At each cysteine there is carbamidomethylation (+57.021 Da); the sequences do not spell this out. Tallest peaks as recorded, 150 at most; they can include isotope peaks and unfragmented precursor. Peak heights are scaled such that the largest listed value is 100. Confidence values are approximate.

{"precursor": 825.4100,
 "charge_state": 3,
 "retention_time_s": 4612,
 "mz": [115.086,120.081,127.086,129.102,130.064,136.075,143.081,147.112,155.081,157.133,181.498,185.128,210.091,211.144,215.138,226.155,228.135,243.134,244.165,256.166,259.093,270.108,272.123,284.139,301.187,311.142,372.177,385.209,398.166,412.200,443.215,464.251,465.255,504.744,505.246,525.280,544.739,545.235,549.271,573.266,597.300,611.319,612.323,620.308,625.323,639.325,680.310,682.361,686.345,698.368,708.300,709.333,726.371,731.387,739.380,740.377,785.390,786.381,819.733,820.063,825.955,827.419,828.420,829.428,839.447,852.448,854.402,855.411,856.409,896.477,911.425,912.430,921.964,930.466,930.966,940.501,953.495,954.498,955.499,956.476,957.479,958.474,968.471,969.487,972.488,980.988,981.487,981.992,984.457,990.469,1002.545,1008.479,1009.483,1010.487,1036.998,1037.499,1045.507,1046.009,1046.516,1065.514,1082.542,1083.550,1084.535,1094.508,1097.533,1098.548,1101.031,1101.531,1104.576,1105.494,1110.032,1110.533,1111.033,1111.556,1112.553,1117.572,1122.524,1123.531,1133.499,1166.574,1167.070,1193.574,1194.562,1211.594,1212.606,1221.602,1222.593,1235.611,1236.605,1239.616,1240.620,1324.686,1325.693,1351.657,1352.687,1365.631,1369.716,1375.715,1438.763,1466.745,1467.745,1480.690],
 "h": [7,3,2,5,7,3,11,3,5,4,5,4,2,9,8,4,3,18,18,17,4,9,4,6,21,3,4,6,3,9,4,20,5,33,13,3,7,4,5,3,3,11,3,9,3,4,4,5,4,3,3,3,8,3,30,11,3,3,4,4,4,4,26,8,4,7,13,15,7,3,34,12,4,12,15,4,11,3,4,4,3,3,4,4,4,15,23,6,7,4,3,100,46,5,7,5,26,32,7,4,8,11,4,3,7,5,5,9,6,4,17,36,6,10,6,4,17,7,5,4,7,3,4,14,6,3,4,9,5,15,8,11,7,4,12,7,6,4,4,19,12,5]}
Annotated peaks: 115.086 -> a2, 120.081 -> F immonium, 127.086 -> int. PG-CO, 129.102 -> y1-H2O, 136.075 -> Y immonium, 143.081 -> b2, 147.112 -> y1, 155.081 -> int. PG, 157.133 -> int. AL-CO, 185.128 -> int. AL, 215.138 -> int. LE-CO, 226.155 -> y2-H2O, 228.135 -> int. LN, 243.134 -> int. LE, 244.165 -> y2, 256.166 -> b3, 259.093 -> int. EE, 270.108 -> int. PGD, 284.139 -> int. PW, 301.187 -> y3, 372.177 -> int. LEE, 385.209 -> b4, 398.166 -> int. PGDGA, 412.200 -> int. PWQ, 443.215 -> int. ALEE, 464.251 -> y4, 465.255 -> y4+i, 504.744 -> y10²⁺, 505.246 -> y10²⁺+i, 525.280 -> int. PWQL, 545.235 -> int. PGDGAF, 611.319 -> y5, 612.323 -> y5+i, 620.308 -> b11²⁺, 639.325 -> int. PWQLN, 682.361 -> y6, 739.380 -> y7, 740.377 -> y7+i, 819.733 -> prec-NH3³⁺, 820.063 -> prec-NH3³⁺+i, 828.420 -> b8, 829.428 -> b8+i, 854.402 -> y8, 911.425 -> y9, 912.430 -> y9+i, 930.466 -> y17²⁺, 930.966 -> y17²⁺+i, 980.988 -> y18²⁺, 981.487 -> y18²⁺+i, 981.992 -> y18²⁺+2i, 990.469 -> y10-H2O, 1008.479 -> y10, 1009.483 -> y10+i, 1010.487 -> y10+2i, 1036.998 -> y19-NH3²⁺, 1037.499 -> y19-NH3²⁺+i, 1045.507 -> y19²⁺, 1046.009 -> y19²⁺+i, 1046.516 -> y19²⁺+2i, 1101.031 -> y20-H2O²⁺, 1101.531 -> y20-H2O²⁺+i, 1105.494 -> y11-NH3, 1110.032 -> y20²⁺, 1110.533 -> y20²⁺+i, 1111.033 -> y20²⁺+2i, 1111.556 -> b10, 1112.553 -> b10+i, 1122.524 -> y11, 1123.531 -> y11+i, 1166.574 -> y21²⁺, 1167.070 -> y21²⁺+i, 1193.574 -> y22-NH3²⁺, 1221.602 -> b11-H2O, 1222.593 -> b11-NH3, 1235.611 -> y12, 1236.605 -> y12+i, 1239.616 -> b11, 1240.620 -> b11+i, 1352.687 -> b12, 1466.745 -> b13, 1467.745 -> b13+i
ID: AALEETGRPWQLNPGDGAFYGPK
Assignment confidence: 99%
Next best: none found
PTMs: none | Formula: C112H164N30O34 | Theoretical neutral mass: 2473.2026 Da | Explained intensity: 75% | Bond coverage: 19 of 22 | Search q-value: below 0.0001 | Source protein: threonine--tRNA ligase (TGME49_300260, S8EWL8) | Observed mass: 2473.208 Da | Order not shown by the fragments: G7-R8, P9-W10

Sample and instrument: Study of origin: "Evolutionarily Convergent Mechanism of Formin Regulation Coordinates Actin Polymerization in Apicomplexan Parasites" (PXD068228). The sample was obtained from Toxoplasma gondii ME49. Sample details: strain: ME49; extract: in-gel tryptic digest. The protease here was trypsin. Instrument for these spectra: Orbitrap Eclipse.